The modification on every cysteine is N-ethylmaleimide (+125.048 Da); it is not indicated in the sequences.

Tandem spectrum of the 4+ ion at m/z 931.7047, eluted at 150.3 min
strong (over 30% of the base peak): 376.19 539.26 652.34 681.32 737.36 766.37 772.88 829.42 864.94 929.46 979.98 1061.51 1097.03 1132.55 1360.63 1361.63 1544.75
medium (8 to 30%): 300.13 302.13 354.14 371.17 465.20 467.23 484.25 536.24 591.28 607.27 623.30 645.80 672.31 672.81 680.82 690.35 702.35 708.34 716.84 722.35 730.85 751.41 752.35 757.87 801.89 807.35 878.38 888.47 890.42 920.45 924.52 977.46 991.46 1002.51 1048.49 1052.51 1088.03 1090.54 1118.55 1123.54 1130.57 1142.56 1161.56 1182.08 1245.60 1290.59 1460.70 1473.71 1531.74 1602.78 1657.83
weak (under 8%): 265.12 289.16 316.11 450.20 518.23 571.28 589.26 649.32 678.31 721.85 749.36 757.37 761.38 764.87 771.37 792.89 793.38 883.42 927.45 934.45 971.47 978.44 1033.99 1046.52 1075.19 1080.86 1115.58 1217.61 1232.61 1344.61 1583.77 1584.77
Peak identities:
289.16: y2 +NR
376.19: y3 +S
539.26: y4 +Y
652.34: y5 +L
751.41: y6 +V
888.47: y7 +H
1002.51: y8 +N
1130.57: y9 +Q
1245.60: y10 +D
623.30: y10++
1360.63: y11 +D
680.82: y11++
1473.71: y12 +L
737.36: y12++
1544.75: y13 +A
772.88: y13++
1657.83: y14 +I
829.42: y14++
864.94: y15++ +A
929.46: y16++ +E
979.98: y17++ +T
1061.51: y18++ +Y
1097.03: y19++ +A
1132.55: y20++ +A
1182.08: y21++ +V
1217.61: y22++ +A
1080.86: y29+++
1118.55: y30+++ +L
300.13: b3 +GNQ
371.17: b4 +A
484.25: b5 +L
571.28: b6 +S
771.37: b8 +AE
1046.52: b10 +KF
1161.56: b11 +D
1290.59: b12 +E
645.80: b12++
1361.63: b13 +A
681.32: b13++
1460.70: b14 +V
730.85: b14++
1531.74: b15 +A
766.37: b15++
1602.78: b16 +A
801.89: b16++
883.42: b17++ +Y
1033.99: b20++ +TEA
1090.54: b21++ +I
920.45: y16-H2O++
971.47: y17-NH3++
1052.51: y18-H2O++
1088.03: y19-H2O++
1123.54: y20-H2O++
354.14: b4-NH3
467.23: b5-NH3
1344.61: b13-NH3
672.31: b13-H2O++
672.81: b13-NH3++
721.85: b14-H2O++
722.35: b14-NH3++
757.37: b15-H2O++
757.87: b15-NH3++
1584.77: b16-H2O
792.89: b16-H2O++
793.38: b16-NH3++
927.45: precursor-NH3++++
265.12: int. YT
302.13: int. TEA
316.11: int. DEA
465.20: int. AYTE
Interpretation: GNQALSAEKFDEAVAAYTEAIALDDQNHVLYSNR (prob. 0.99)
Modified residues: none
Matched intensity: 86%
Cleavages seen: 28 of 33
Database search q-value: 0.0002
Source protein: Stress-induced-phosphoprotein 1 (Stip1, Q9VPN5)
Protein positions: 11-44
Precursor neutral mass: 3722.790 Da
Order taken from the database: G1-Q3, A7-E8, K9-F10, N33-R34

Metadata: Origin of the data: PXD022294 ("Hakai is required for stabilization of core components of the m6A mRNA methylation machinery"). Sample organism: Drosophila melanogaster. Sample details: strain: S2R+; material: cells; silac mix: Hakai knockdown (heavy) vs lacZ control knockdown (light), forward. Cleaved with trypsin. Instrument: Q Exactive Plus; fragmentation: HCD.